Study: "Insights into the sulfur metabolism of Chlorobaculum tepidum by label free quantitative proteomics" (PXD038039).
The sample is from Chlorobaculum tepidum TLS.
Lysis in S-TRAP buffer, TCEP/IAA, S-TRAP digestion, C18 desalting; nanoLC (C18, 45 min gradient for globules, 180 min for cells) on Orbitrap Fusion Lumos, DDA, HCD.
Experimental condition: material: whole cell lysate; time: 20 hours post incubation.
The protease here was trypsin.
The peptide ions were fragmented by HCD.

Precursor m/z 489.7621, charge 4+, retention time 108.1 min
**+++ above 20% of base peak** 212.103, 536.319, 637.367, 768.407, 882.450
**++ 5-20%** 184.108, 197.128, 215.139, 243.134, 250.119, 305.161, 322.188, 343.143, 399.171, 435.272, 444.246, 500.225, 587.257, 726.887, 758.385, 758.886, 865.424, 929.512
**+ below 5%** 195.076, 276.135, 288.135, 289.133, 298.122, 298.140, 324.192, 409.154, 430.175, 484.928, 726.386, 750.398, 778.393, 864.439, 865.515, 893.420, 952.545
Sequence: ELVVSGAFHSPLM(+15.99)KPAEK
Certainty: possible
Next best: none
Ion assignments:
m/z 444.246: y4
m/z 929.512: y8
m/z 758.385: y14 2+
m/z 243.134: b2
m/z 865.515: y8-CH4SO
m/z 952.545: y9-CH4SO
m/z 726.386: y14-CH4SO 2+
m/z 324.192: b3-H2O
m/z 215.139: a2
m/z 726.887: y14-CH4SO 2+ 13C
m/z 758.886: y14 2+ 13C